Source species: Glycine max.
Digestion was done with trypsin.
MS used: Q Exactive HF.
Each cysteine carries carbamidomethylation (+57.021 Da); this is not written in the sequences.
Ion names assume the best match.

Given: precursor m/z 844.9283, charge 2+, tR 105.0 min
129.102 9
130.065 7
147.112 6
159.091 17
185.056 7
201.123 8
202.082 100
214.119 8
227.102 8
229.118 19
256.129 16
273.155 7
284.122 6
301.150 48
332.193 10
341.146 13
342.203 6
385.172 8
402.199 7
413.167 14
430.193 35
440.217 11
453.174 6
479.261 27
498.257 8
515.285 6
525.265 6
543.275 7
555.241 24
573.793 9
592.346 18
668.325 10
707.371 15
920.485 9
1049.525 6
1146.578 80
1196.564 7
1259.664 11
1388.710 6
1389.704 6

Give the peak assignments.
y1 +K 147.112, y3 +GQ 332.193, y4 +F 479.261, y5 +I 592.346, y6 +D 707.371, y8 +NV 920.485, y9 +E 1049.525, y9++ 525.265, y10 +P 1146.578, y10++ 573.793, y11 +L 1259.664, y12 +E 1388.710, b2 +SN 202.082, b3 +V 301.150, b4 +E 430.193, b5 +L 543.275, y1-H2O 129.102, b2-NH3 185.056, b3-NH3 284.122, b4-NH3 413.167, a3 273.155, a4 402.199, a5 515.285, int(VE-CO) 201.123, int(NV) 214.119, int(PE) 227.102, int(VE) 229.118, int(PEN) 341.146, int(VEL) 342.203, int(PENV) 440.217, int(PENVD) 555.241, int(PENVDI) 668.325, y12 isotope 1389.704

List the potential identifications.
SNVELPENVDIFGQK
Assignment confidence: 99%

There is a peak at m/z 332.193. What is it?
The peak at m/z 332.193 comes from y3, that is, the last 3 residues (GQK), charge 1+.